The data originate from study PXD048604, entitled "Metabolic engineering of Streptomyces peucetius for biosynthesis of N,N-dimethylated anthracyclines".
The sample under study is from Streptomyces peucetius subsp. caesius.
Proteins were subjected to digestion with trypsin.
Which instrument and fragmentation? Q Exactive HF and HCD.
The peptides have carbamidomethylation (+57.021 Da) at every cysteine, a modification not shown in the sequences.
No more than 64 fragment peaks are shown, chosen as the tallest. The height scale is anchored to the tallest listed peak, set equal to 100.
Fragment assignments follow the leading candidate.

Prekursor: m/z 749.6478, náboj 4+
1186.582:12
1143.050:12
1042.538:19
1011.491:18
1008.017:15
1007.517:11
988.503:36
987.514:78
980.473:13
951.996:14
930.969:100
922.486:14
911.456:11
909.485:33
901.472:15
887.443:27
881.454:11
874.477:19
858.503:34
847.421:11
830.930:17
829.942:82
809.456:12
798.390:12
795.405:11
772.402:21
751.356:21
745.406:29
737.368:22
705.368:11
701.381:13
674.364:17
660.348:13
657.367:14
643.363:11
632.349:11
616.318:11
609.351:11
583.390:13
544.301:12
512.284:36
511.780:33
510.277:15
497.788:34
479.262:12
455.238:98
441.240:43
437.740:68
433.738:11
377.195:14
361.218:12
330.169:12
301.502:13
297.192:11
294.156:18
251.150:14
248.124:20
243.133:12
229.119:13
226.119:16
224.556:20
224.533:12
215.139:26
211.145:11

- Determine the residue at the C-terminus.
  Arginine, i.e. R.

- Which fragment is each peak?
  * 930.97 = y(17)++
* 455.24 = b(8)++
* 829.94 = y(15)++
* 987.51 = y(18)++
* 437.74 = y(7)++
* 512.28 = b(9)++ isotope
* 511.78 = b(9)++
* 909.49 = b(8)
* 887.44 = y(16)++
* 215.14 = int IT
* 772.40 = b(7)
* 874.48 = y(7)
* 294.16 = b(3)
* 901.47 = y(24)+++
* 251.15 = int HL
* 229.12 = int VE
* 701.38 = y(12)++
* 660.35 = b(12)-H2O++
* 479.26 = int HLVE
* 544.30 = b(5)
* 361.22 = y(3)
* 643.36 = b(6)
* 847.42 = b(16)++

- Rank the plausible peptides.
  VGHHLVEHLISDGAEVVITDVREESVR - 99%

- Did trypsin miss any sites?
  1 in total, after R22.

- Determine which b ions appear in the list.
  b3, b5, b6, b7, b8, b9 and b16.

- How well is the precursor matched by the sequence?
  Calculated m/z 749.6454 implies an error of +3.3 ppm.

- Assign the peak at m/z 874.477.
  You are looking at y(7) at m/z 874.477, which corresponds to the last 7 residues (VREESVR), charge 1+.